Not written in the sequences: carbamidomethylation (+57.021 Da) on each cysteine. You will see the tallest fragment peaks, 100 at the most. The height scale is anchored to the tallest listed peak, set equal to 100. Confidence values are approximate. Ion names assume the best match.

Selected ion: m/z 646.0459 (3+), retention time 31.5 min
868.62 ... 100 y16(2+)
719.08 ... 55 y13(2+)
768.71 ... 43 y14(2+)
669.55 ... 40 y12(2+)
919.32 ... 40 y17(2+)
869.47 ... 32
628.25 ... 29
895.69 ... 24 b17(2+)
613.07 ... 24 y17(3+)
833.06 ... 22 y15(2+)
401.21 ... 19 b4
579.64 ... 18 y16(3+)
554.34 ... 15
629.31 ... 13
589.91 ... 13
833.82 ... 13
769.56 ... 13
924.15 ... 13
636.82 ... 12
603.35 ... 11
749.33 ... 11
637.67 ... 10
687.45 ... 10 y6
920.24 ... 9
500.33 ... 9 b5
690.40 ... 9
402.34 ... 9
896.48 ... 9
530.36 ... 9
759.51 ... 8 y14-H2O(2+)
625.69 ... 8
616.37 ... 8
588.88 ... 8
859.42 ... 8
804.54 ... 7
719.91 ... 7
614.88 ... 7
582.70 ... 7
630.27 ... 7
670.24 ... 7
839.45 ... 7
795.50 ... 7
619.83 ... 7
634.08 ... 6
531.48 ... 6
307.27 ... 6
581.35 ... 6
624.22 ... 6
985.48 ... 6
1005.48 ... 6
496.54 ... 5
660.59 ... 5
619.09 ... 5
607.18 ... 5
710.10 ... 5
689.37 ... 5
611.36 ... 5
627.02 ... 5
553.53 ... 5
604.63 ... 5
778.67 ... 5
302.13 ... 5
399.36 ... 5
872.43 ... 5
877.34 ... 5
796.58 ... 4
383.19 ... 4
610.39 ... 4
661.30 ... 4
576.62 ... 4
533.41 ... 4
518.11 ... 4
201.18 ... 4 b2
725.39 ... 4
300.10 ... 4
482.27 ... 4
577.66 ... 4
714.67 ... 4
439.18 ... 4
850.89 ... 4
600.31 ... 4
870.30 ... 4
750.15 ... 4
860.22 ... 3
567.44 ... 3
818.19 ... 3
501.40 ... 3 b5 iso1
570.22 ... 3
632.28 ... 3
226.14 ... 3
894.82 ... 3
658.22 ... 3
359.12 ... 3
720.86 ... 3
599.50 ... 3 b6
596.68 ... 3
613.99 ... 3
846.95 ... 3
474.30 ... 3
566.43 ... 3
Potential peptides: {"VTAEVVGQGRHDKVSIIK": 0.99}
Calculated mass: 1935.0902 Da
Precursor mass error: +13.3 ppm
Cleavages seen: 8 of 17
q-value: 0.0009
Precursor neutral mass: 1935.116 Da

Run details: Label-free quantitative proteomics of the free-living diazotroph Azotobacter chroococcum grown under nitrogen-fixing (diazotrophic) and/or phosphorus-mobilizing conditions. Cells were sampled at matched growth and consumption rates to compare proteome changes between conditions. The dataset was later reanalysed to test how statistical methods affect functional enrichment. Cells washed in phosphate buffer, sonicated, proteins precipitated with 2D Clean-Up kit, resuspended in urea buffer; label-free LC-MS/MS on Orbitrap Fusion. Experimental condition: organism: Azotobacter chroococcum; strain: NCIMB 8003; material: cells. Proteins were proteolysed with trypsin. The fragmentation method was CID, and the measurements were made on Orbitrap Fusion. MS2 resolution: low (0.5 m/z tolerance).